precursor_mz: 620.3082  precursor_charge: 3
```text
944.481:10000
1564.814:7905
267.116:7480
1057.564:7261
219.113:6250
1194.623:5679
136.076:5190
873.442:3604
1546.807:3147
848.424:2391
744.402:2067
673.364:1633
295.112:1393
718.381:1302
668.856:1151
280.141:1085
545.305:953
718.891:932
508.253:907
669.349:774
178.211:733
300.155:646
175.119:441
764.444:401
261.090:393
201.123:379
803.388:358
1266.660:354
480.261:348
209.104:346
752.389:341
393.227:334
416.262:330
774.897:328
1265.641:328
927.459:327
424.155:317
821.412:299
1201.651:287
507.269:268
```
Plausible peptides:
1) YMEVAAHLAEAQEQLR | 99%
Chemical formula: C80H127N23O26S
Calculated monoisotopic mass: 1857.9043 Da
Mass error: -0.8 ppm
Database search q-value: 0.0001
Peak assignments:
136.076,imm. Y
175.119,y(1)
209.104,internal-AH
261.090,internal-ME
267.116,a(2)
280.141,internal-AAH
295.112,b(2)
300.155,internal-EVA
393.227,internal-AAHL
416.262,y(3)
424.155,b(3)
545.305,y(4)
668.856,y(12) 2+
673.364,y(5)
718.381,y(13) 2+
744.402,y(6)
848.424,y(15) 2+
873.442,y(7)
927.459,y(8)-NH3
944.481,y(8)
1057.564,y(9)
1194.623,y(10)
1546.807,y(14)-H2O
1564.814,y(14)

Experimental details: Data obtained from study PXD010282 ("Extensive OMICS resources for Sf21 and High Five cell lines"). Species listed for the study: Spodoptera frugiperda and Trichoplusia ni. Conditions of this sample: strain: High Five; material: cells; extract: tryptic peptides, high pH reversed-phase prefractionated; method: MaxQuant Andromeda peak list, HCD FTMS. The digesting enzyme was trypsin. The peak lists were processed by MaxQuant, which moves fragments of known charge to their 1+ m/z.